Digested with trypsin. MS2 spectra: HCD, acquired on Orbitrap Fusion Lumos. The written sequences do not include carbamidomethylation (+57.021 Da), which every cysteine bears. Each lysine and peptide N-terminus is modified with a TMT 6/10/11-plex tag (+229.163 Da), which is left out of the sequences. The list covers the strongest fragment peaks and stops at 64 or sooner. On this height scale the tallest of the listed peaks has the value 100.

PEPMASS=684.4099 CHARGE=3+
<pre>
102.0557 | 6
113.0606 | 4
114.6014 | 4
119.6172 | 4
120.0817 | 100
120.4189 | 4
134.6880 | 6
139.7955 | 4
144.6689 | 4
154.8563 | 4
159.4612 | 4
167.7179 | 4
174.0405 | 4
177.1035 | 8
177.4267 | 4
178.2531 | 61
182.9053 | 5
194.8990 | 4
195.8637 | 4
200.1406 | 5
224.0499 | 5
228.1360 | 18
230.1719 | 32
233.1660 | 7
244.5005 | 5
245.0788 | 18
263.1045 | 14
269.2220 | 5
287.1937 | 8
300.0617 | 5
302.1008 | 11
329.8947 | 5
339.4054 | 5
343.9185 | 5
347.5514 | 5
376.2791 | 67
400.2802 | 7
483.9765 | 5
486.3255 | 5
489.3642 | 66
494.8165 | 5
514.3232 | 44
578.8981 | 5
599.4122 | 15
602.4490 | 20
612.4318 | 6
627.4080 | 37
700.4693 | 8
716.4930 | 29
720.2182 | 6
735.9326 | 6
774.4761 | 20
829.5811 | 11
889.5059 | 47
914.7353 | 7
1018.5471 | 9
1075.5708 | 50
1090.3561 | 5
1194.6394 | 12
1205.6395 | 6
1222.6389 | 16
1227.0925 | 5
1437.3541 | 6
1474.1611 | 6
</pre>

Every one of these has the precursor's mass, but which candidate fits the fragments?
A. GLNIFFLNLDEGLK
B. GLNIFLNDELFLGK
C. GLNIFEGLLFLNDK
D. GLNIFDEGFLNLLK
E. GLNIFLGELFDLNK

Choice D (GLNIFDEGFLNLLK). b and y ions that find a matching peak: 7 for A, 6 for B, 6 for C, 14 for D and 6 for E.

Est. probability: 99%
Labelled peaks: 120.08 [Imm-F] | 376.28 [y1] | 489.36 [y2] | 1075.57 [b8] | 889.51 [b6] | 514.32 [b3] | 627.41 [b4] | 230.17 [intact tag] | 716.49 [y4] | 774.48 [b5] | 602.45 [y3] | 245.08 [DE internal] | 228.14 [LN internal] | 1222.64 [b9] | 599.41 [a4] | 263.10 [FD internal] | 1194.64 [a9] | 302.10 [DEG internal] | 829.58 [y5] | 1018.55 [b7] | 287.19 [b1] | 400.28 [b2] | 102.06 [Imm-E] | 200.14 [LN-CO internal] | 486.33 [a3]